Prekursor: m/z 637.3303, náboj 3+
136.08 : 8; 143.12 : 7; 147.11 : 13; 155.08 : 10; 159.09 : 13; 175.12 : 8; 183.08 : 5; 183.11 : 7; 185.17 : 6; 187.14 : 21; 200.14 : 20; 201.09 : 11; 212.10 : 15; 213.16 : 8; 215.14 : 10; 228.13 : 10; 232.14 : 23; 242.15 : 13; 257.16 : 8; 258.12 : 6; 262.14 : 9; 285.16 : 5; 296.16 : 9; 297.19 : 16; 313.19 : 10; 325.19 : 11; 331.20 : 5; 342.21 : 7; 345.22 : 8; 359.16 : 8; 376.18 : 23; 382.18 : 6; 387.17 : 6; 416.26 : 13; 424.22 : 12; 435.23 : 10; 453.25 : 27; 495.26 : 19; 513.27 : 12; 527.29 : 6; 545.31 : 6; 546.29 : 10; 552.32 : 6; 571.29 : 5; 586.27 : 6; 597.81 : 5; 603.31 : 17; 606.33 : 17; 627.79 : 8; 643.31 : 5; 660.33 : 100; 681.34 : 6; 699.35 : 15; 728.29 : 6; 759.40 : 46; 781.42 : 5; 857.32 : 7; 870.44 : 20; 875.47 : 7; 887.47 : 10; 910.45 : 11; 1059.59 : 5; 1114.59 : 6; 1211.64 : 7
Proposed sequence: EALQAWPGGLQVGGGINDK (prob. 99%)
Modified residues: none; Matched intensity: 71%; Source protein: 1-(5-phosphoribosyl)-5-[(5-phosphoribosylamino)methylideneamino] imidazole-4-carboxamide isomerase (MDCFG202_LOCUS12309, A0A2H3HTY9); Position in protein: 70-88
What each peak is: 147.11 is y1, 262.14 is y2, 376.18 is y3, 546.29 is y5, 603.31 is y6, 660.33 is y7, 759.40 is y8, 887.47 is y9, 1114.59 is y12, 1211.64 is y13, 606.33 is y13^2+, 201.09 is b2, 513.27 is b5, 699.35 is b6, 910.45 is b9, 359.16 is y3-NH3, 643.31 is y7-NH3, 870.44 is y9-NH3, 435.23 is y9-H2O^2+, 597.81 is y13-NH3^2+, 183.08 is b2-H2O, 296.16 is b3-H2O, 424.22 is b4-H2O, 495.26 is b5-H2O, 681.34 is b6-H2O, 155.08 is internal PG, 200.14 is internal QV-CO, 212.10 is internal PGG, 228.13 is internal QV, 242.15 is internal LQ, 258.12 is internal AW, 285.16 is internal QVG, 313.19 is internal ALQ, 325.19 is internal PGGL, 453.25 is internal PGGLQ, 552.32 is internal PGGLQV, 159.09 is immonium W

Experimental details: In terms of species, the sample is from Fusarium graminearum. Peptides were produced with trypsin as the protease. Mass spectrometer used: Q Exactive.